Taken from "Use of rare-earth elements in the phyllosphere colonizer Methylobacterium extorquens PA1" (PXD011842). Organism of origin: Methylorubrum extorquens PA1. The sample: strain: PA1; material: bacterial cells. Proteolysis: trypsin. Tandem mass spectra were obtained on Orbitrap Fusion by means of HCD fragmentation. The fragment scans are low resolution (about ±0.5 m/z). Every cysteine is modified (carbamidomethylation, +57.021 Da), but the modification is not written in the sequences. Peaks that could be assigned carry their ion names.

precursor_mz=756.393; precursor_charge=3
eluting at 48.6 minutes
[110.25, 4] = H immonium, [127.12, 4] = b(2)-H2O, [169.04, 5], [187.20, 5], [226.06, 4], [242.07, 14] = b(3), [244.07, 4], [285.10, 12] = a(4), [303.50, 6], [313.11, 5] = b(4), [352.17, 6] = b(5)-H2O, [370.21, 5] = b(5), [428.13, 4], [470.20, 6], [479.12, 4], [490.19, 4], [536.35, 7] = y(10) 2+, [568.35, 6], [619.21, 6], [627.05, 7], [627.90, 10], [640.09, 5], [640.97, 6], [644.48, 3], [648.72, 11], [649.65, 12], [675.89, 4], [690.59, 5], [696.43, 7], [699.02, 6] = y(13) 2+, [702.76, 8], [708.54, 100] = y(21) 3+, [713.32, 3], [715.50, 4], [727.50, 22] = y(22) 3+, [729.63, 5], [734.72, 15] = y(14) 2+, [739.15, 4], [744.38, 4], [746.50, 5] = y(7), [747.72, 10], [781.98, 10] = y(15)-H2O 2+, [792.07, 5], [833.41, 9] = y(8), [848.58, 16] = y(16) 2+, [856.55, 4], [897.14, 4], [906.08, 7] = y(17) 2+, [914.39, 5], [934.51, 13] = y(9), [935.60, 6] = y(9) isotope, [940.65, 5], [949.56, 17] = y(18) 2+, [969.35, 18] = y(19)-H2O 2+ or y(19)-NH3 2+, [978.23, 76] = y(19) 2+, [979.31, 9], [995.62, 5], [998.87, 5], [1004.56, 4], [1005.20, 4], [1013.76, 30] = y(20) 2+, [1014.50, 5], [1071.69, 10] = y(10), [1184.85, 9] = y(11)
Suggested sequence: SGPAGSDDIALVLHTSGTTSRPK, probability 0.99
Modifications: none; Formula: C95H159N29O35; Monoisotopic mass: 2266.1553 Da